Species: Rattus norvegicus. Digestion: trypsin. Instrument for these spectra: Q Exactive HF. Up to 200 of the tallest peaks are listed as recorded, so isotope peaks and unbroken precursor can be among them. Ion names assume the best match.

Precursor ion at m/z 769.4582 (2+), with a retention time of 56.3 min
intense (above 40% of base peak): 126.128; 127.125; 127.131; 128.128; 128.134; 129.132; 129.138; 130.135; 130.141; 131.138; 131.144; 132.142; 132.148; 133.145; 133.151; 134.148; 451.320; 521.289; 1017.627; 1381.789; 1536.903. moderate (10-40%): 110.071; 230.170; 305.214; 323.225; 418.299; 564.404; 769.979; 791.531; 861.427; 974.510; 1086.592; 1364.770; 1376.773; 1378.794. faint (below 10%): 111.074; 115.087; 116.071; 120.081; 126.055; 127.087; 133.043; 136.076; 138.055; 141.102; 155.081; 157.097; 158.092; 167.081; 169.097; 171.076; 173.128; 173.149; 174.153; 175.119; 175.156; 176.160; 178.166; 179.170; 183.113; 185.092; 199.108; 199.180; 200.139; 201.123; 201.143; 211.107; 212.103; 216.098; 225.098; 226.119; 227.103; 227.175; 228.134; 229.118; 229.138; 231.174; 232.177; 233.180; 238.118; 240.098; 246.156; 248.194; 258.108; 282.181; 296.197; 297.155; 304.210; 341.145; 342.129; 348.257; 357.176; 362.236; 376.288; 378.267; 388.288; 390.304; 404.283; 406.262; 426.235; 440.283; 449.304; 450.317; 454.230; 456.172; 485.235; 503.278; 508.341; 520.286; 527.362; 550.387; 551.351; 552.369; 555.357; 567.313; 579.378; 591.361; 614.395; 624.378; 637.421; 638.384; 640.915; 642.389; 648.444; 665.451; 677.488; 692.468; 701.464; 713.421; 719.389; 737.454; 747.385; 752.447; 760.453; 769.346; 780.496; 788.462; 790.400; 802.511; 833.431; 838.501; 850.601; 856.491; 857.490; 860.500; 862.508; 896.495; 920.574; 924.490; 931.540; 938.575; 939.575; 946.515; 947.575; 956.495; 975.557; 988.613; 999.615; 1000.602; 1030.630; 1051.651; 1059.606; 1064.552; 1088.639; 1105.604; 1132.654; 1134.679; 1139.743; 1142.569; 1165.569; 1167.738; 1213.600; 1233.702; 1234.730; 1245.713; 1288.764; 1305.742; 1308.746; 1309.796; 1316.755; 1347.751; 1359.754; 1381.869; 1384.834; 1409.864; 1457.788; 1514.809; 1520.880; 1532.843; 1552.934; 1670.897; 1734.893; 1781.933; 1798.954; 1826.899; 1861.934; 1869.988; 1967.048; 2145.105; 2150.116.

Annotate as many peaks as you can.
y_1 +K(+304.21) 451.320; y_2 +I 564.404; y_3 +I 677.488; y_4 +N 791.531; y_5 +E 920.574; y_6 +P 1017.627; y_7 +D 1132.654; b_1 +(+304.21)-T 406.262; b_2 +D 521.289; b_4 +PE 747.385; b_5 +N 861.427; b_6 +I 974.510; y_6-H2O 999.615; y_6-NH3 1000.602; b_2-H2O 503.278; b_6-H2O 956.495; a_1 378.267; a_4 719.389; a_5 833.431; a_6 946.515; precursor-H2O^2 760.453; internal PEN 341.145; internal DPE 342.129; internal ENI 357.176; internal PENI 454.230; internal DPEN 456.172; internal PENII 567.313; tag ion 305.214; reporter ion 126.128; reporter ion 127.125; reporter ion 127.131; reporter ion 128.128; reporter ion 128.134; reporter ion 129.132; reporter ion 129.138; reporter ion 130.135; reporter ion 130.141; reporter ion 131.138; reporter ion 131.144; reporter ion 132.142; reporter ion 132.148; reporter ion 133.145; reporter ion 133.151; reporter ion 134.148

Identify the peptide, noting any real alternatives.
(+304.21)-TDPENIIK(+304.21), probability 99%

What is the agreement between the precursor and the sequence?
Calculated m/z: 769.4577; error: +0.6 ppm.

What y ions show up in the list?
y1, y2, y3, y4, y5, y6 and y7.